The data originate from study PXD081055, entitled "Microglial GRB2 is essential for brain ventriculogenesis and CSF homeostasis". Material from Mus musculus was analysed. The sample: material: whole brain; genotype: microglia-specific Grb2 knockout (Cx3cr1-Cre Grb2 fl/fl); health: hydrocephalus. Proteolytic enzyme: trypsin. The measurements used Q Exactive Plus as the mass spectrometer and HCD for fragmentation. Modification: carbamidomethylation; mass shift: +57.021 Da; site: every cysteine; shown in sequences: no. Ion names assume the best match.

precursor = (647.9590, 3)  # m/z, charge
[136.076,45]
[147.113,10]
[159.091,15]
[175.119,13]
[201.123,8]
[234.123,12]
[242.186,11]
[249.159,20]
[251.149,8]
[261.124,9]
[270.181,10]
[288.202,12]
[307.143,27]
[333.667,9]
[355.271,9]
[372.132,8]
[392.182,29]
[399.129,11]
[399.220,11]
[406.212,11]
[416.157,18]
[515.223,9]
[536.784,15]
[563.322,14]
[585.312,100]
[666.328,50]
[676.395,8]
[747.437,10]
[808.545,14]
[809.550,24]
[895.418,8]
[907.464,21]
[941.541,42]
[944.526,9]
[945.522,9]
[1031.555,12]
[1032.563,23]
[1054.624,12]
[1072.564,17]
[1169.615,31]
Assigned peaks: y1 +K at 147.113, y2 +C at 307.143, y3 +V at 406.212, y5 +PY at 666.328, y5 2+ at 333.667, b3 +WND at 416.157, b4 +V at 515.223, b3-NH3 at 399.129, internal PCN at 372.132, Imm-Y at 136.076, Imm-W at 159.091
Candidate peptides:
1. WNDVPCNYNLPYVCK (90%)
Formula: C87H124N22O25S2
Calculated monoisotopic mass: 1940.8549 Da
Share of listed intensity explained: 29%
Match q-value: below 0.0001
Protein: Neurocan core protein (Ncan, P55066)
Position in protein: 1147-1161
Protein's organism: Mus musculus
Precursor neutral mass: 1940.855 Da